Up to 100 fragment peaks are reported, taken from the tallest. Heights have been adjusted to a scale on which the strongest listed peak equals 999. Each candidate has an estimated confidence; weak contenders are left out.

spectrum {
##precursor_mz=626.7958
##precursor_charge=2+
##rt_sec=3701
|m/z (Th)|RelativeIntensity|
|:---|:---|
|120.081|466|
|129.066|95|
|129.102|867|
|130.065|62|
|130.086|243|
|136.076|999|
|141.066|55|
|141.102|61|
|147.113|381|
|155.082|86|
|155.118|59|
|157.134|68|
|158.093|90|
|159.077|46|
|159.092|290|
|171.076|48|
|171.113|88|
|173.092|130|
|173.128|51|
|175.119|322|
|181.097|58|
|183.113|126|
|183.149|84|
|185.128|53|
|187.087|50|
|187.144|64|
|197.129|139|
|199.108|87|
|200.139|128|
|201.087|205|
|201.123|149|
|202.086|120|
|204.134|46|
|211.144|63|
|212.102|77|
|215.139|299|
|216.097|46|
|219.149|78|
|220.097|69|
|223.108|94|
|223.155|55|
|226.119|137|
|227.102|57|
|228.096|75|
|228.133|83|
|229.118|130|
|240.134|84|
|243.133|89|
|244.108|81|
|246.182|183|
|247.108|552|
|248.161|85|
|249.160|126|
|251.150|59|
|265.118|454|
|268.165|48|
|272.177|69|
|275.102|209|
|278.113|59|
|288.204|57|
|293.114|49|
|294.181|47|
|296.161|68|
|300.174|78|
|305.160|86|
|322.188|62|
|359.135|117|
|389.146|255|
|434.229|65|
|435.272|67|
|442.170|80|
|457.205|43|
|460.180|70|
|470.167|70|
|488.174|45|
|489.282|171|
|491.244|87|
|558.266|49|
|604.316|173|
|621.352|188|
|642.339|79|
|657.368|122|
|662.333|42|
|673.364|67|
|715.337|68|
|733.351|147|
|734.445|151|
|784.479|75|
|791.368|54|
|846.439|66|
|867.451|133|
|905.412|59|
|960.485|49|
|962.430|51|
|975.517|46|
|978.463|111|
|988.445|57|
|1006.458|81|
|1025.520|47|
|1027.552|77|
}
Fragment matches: 147.113 = y(1) +K, 246.182 = y(2) +V, 489.282 = y(4) +GW, 604.316 = y(5) +D, 733.351 = y(6) +E, 846.439 = y(7) +L, 960.485 = y(8) +N, 293.114 = b(2) +EY, 129.102 = y(1)-H2O, 130.086 = y(1)-NH3, 715.337 = y(6)-H2O, 275.102 = b(2)-H2O, 389.146 = b(3)-H2O, 265.118 = a(2), 359.135 = int(DGW), 136.076 = Imm-Y, 159.092 = Imm-W
Interpretation: EYNLEDGWVK (prob. 99%)
Explained intensity: 37% | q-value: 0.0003 | Source protein: Oligopeptide/dipeptide ABC transporter, ATP-binding protein (TDE_1272, Q73N83) | Location: 305-314 | Observed mass: 1251.577 Da | Order taken from the database: E1-Y2, G7-W8

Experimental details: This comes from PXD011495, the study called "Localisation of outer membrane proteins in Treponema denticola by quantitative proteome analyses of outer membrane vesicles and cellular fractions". The sample analysed here came from Treponema denticola ATCC 35405. Recorded for this sample: strain: ATCC 35405. Proteolysis: trypsin. Spectrometer: Q Exactive.